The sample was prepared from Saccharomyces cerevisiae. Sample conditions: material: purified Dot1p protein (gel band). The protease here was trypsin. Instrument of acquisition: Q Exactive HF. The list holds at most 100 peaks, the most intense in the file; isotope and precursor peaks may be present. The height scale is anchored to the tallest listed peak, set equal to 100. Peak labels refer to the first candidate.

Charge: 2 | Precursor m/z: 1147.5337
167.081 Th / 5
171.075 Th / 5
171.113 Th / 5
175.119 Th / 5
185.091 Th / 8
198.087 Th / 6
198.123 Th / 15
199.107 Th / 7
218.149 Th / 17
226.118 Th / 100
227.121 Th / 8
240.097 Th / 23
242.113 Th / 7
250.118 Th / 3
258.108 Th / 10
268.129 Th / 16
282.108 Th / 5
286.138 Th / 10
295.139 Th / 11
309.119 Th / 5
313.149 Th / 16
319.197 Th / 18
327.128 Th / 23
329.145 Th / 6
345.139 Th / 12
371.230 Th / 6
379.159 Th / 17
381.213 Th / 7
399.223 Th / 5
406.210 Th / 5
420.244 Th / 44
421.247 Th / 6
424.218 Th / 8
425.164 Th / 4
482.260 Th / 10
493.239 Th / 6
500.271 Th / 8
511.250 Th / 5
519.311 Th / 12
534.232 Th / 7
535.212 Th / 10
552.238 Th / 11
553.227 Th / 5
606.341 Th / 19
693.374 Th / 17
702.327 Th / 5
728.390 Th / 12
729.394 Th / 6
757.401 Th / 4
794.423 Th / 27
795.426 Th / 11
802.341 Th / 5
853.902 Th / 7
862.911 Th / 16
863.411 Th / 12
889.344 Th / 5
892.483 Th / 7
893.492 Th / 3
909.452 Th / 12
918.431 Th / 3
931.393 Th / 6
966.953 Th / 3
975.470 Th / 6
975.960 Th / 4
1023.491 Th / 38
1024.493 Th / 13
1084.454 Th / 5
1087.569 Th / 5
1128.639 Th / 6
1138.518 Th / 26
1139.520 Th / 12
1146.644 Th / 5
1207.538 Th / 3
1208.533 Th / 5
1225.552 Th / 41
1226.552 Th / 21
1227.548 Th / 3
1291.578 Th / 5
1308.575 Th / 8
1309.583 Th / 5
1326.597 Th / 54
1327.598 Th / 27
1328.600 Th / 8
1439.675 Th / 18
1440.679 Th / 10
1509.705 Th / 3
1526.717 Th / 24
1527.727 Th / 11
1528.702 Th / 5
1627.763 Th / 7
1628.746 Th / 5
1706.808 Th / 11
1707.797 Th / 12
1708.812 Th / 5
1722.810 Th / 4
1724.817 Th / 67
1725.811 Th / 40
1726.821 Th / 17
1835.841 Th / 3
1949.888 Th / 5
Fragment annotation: y_2 (218.149); y_3 (319.197); y_4 (420.244); y_5 (519.311); y_6 (606.341); y_7 (693.374); y_8 (794.423); y_9 (909.452); y_10 (1023.491); y_11 (1138.518); y_12 (1225.552); y_13 (1326.597); y_14 (1439.675); y_15 (1526.717); y_16 (1627.763); y_17 (1724.817); y_17++ (862.911); y_19++ (975.470); b_2 (258.108); b_3 (345.139); y_12-H2O (1207.538); y_12-NH3 (1208.533); y_13-H2O (1308.575); y_17-H2O (1706.808); y_17-H2O++ (853.902); y_18-NH3 (1835.841); y_19-NH3++ (966.953); b_2-H2O (240.097); b_3-H2O (327.128); b_4-NH3 (425.164); b_5-H2O (552.238); b_5-NH3 (553.227); int. SP-H2O (167.081); int. PT-CO (171.113); int. SP (185.091); int. PQ-CO (198.123); int. PT (199.107); int. PQ (226.118); int. PTS-H2O (268.129); int. PTS (286.138); int. SPQ-H2O (295.139); int. SPQ (313.149); int. PTSL (399.223); int. PQPT (424.218); int. PTSLT (500.271); int. PQPTS (511.250); int. PQ iso1 (227.121); y_4 iso1 (421.247); y_8 iso1 (795.426); y_17++ iso1 (863.411); y_10 iso1 (1024.493); y_11 iso1 (1139.520); y_12 iso1 (1226.552); y_12 iso2 (1227.548); y_13-H2O iso1 (1309.583); y_13 iso1 (1327.598); y_13 iso2 (1328.600); y_14 iso1 (1440.679); y_15 iso1 (1527.727); y_17-H2O iso1 (1707.797); y_17-H2O iso2 (1708.812); y_17 iso1 (1725.811); y_17 iso2 (1726.821)
Best candidate: [+42.0106]-TNSPQPTSLTSDNDTSSVTTAK
Certainty: 80%